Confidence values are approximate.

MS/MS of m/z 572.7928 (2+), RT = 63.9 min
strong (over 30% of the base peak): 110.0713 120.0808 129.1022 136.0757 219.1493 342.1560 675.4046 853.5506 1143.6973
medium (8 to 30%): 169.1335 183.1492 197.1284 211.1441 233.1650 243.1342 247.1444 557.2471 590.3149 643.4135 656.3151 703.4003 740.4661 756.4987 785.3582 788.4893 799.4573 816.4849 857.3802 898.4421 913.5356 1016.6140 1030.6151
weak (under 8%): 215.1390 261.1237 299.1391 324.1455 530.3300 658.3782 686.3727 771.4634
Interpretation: VFLEVSQHW
Assignment confidence: 99%
PTMs: none; Elemental formula: C55H77N13O14; Calculated mass: 1143.5713 Da; Precursor mass error: -0.2 ppm; Protein match: Deoxyribonuclease-1-like 1 (DNASE1L1, P49184); Protein positions: 164-172
Peak identities:
imm(H)	110.0713
imm(F)	120.0808
a2	219.1493
b2	247.1444
y2-H2O	324.1455
y2	342.1560
y4	557.2471
y5	656.3151
y6	785.3582
y7	898.4421
Probable second peptide in the scan: RRYNIIPVL, charge 2, m/z 572.35; its peaks: b4 590.3149, b5 703.4003, b6 816.4849, b7 913.5356

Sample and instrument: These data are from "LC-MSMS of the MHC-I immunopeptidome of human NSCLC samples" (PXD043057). The sample was sourced from Homo sapiens. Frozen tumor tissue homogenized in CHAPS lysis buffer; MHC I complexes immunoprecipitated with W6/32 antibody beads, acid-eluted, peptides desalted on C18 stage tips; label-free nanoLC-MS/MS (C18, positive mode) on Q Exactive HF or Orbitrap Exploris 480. Recorded for this sample: material: lung tumor tissue; clinical group: non-small cell lung carcinoma; extract: MHC class I immunoprecipitation (W6/32), eluted peptides. No protease step here; the peptides were measured undigested.